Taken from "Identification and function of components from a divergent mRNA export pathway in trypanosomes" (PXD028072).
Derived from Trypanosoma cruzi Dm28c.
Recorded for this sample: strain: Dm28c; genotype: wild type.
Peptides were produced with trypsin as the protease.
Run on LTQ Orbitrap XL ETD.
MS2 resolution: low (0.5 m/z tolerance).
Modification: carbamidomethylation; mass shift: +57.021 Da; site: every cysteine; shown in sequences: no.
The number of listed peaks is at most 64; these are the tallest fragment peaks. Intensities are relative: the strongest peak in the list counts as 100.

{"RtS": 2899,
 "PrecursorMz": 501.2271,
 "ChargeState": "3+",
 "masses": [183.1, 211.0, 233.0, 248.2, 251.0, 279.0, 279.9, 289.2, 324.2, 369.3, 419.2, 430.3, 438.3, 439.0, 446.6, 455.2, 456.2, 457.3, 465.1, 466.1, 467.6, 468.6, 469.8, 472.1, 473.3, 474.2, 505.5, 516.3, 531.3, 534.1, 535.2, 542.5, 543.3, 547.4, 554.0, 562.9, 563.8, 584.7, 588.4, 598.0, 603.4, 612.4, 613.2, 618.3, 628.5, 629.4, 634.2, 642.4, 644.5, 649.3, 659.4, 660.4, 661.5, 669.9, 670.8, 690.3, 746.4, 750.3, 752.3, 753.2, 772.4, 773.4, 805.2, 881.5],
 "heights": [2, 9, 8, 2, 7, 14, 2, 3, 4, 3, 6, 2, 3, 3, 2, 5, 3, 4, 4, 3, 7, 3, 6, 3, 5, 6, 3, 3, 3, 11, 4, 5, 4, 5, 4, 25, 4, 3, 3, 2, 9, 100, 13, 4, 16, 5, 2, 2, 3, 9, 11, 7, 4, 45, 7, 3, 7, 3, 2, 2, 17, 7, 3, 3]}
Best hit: YDVDKMTDDMLR, 0.99
Monoisotopic mass: 1500.6589 Da; Precursor mass error: +0.4 ppm; Intensity explained: 49%; Backbone bonds with an ion: 8 of 11; Taxon: Trypanosoma cruzi; Neutral mass: 1500.659 Da; Residues whose order the peaks leave open: D4-K5, M10-R12
Fragment annotation:
mz,ion
251.0,a2
279.0,b2
419.2,y3
534.1,y4
535.2,y4+i
562.9,y9(2+)
603.4,y10-H2O(2+) or b5-H2O
612.4,y10(2+)
649.3,y5
669.9,y11(2+)
750.3,y6
752.3,b6
881.5,y7